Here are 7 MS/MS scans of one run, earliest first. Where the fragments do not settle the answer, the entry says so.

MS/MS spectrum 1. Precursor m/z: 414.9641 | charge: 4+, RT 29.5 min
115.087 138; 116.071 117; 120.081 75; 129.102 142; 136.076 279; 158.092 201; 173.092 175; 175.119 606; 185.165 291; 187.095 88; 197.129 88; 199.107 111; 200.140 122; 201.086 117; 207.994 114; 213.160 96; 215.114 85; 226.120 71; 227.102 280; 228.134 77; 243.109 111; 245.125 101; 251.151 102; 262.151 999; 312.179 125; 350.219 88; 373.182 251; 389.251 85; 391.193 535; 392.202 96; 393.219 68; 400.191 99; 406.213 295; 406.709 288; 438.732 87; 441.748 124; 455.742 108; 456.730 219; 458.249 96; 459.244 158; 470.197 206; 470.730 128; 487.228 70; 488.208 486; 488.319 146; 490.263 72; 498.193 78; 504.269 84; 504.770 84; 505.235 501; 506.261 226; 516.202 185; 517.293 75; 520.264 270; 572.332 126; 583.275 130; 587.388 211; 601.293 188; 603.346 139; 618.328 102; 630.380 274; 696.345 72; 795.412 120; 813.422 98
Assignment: VLHD(cam)KYPELNESR, probability 30%; (cam)-VLHDKYPELNESR, probability 25%; VLH(cam)DKYPELNESR, probability 10%
Positional isomers that this scan does not fully resolve.
Neutral mass: 1655.827 Da
Annotation, taking the likeliest candidate: y_2 = 262.15, y_1 = 175.12, y_3 = 391.19, y_4 = 505.24, y_4-NH3 = 488.21, a_2 = 185.17, int. PE = 227.10, imm(Y) = 136.08, b_8²⁺ = 520.26, y_3-H2O = 373.18, y_1-NH3 = 158.09, y_5-NH3 = 601.29, int. PELNE = 583.28, int. LN-CO = 200.14, b_6-H2O = 795.41, int. PE-CO = 199.11, b_7²⁺ = 455.74, int. LH = 251.15, y_2-NH3 = 245.13, b_6 = 813.42, b_2 = 213.16, y_3-H2O²⁺ = 187.10, b_3 = 350.22, int. LN = 228.13, y_4-H2O = 487.23

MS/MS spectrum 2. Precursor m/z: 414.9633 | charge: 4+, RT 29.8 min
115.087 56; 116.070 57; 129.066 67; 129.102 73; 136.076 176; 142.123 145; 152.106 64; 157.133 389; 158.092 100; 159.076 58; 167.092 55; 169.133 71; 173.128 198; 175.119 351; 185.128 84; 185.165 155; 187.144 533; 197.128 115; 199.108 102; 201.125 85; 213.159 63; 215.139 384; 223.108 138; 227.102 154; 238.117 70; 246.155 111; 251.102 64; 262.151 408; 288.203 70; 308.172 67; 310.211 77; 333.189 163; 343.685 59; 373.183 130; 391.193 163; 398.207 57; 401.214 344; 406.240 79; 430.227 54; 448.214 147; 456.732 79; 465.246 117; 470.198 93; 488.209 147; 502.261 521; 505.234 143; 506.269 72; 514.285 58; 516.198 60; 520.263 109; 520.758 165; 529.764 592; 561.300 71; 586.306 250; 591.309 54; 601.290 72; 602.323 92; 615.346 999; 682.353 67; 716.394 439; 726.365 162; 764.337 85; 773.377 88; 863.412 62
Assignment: VLHDKYPE(cam)LNESR, probability 40%; (cam)-VLHDKYPELNESR, probability 15%; VLH(cam)DKYPELNESR, probability 5%; VLHD(cam)KYPELNESR, probability 5%
Positional isomers that this scan does not fully resolve.
Neutral mass: 1655.824 Da
Annotation, taking the likeliest candidate: y_2 = 262.15, y_1 = 175.12, imm(Y) = 136.08, y_3 = 391.19, a_2 = 185.17, y_4-NH3 = 488.21, y_4 = 505.23, y_3-H2O = 373.18, b_4 = 465.25, b_8²⁺ = 520.26, y_1-NH3 = 158.09, y_5-NH3 = 601.29, b_2 = 213.16, y_9³⁺ = 398.21

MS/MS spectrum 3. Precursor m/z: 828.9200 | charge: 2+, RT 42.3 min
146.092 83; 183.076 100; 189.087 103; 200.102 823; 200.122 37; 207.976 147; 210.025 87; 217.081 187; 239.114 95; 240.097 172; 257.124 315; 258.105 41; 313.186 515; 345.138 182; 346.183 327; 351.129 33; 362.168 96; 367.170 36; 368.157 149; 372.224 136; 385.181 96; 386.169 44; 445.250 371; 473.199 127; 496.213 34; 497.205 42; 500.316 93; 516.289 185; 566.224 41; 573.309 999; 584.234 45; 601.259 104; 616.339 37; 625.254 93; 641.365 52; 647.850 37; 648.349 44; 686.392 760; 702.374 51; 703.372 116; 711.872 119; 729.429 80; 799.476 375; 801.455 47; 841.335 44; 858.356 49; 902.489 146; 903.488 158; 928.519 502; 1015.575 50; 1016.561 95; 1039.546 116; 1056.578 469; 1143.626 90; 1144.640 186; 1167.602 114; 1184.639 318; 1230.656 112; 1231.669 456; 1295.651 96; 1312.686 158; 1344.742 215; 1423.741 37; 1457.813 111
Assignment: no reliable match
Neutral mass: 1655.825 Da

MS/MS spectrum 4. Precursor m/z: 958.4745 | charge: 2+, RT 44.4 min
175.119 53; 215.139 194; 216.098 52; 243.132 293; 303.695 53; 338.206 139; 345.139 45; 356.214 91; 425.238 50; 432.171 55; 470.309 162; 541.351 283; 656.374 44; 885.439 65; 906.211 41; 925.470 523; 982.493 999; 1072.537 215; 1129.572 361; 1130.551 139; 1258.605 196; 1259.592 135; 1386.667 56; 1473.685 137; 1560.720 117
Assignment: ELLSSQEFPGD(cam)DAPVVR, probability 65%; ELLSSQE(cam)FPGDDAPVVR, probability 5%
Positional isomers that this scan does not fully resolve.
Neutral mass: 1914.934 Da
Annotation, taking the likeliest candidate: y_9 = 982.49, y_10 = 1129.57, b_2 = 243.13, y_5 = 541.35, y_11 = 1258.61, a_2 = 215.14, y_4 = 470.31, b_3-H2O = 338.21, y_13 = 1473.69, y_14 = 1560.72, b_3 = 356.21, y_8 = 885.44, y_12 = 1386.67, int. SSQE = 432.17, y_1 = 175.12, int. SQ = 216.10, b_4-H2O = 425.24, int. SQE = 345.14, y_6 = 656.37

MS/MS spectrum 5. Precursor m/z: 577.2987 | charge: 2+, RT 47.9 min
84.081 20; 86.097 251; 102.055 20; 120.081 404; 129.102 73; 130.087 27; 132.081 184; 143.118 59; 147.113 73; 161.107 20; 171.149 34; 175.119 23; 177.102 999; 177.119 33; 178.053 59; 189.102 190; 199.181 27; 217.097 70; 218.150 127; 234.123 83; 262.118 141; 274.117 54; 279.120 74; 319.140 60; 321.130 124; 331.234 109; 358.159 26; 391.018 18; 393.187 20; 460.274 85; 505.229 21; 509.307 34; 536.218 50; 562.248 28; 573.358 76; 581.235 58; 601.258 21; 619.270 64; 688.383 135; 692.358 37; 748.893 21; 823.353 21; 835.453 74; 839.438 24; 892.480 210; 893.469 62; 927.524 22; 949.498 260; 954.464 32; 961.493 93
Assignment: (cam)-FGGFDIEIAK, probability 85%
Elemental formula: C54H80N12O16
Theoretical neutral mass: 1152.5815 Da
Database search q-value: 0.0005
Neutral mass: 1152.583 Da
Annotation: a_1 = 177.10, imm(F) = 120.08, y_9 = 949.50, imm(L/I) = 86.10, y_8 = 892.48, b_2 = 262.12, y_6 = 688.38, y_2 = 218.15, y_3 = 331.23, y_4 = 460.27, a_2 = 234.12, y_5 = 573.36, y_7 = 835.45, y_1-H2O = 129.10, y_1 = 147.11, b_3 = 319.14, b_5 = 581.24, y_1-NH3 = 130.09, int. DIE = 358.16, int. FDIE = 505.23, b_7 = 823.35, imm(E) = 102.06, imm(K-NH3) = 84.08

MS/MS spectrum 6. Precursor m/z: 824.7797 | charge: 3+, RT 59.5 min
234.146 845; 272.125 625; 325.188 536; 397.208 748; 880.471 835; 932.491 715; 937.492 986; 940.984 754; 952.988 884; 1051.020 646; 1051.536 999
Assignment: (cam)-IDDKGNRVPLDVNVGDVVIYSK, probability 15%; IDDKGNRVPLDVNVGD(cam)VVIYSK, probability 10%; IDDKGNRVPLD(cam)VNVGDVVIYSK, probability 5%
Positional isomers that this scan does not fully resolve.
Neutral mass: 2471.317 Da
Annotation, taking the likeliest candidate: b_8-H2O = 937.49, y_2 = 234.15, y_8 = 880.47, y_3 = 397.21, b_17²⁺ = 932.49, int. VGD = 272.13

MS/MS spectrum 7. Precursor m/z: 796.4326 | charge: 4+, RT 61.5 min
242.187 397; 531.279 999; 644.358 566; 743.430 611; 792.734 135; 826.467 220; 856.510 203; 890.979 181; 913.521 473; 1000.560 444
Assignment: IKPLEDKIVVQTSEAEETTASGLVIPDTAK, probability 90%
Elemental formula: C139H236N34O50
Theoretical neutral mass: 3181.6970 Da
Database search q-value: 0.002
Neutral mass: 3181.701 Da
Annotation: y_5 = 531.28, y_7 = 743.43, y_6 = 644.36, y_9 = 913.52, y_10 = 1000.56, b_2 = 242.19, b_15²⁺ = 826.47, y_8 = 856.51, b_16²⁺ = 890.98

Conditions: Sample: Amycolatopsis mediterranei S699. Conditions of this sample: material: cells. The protease used was trypsin. Instrument = Q Exactive.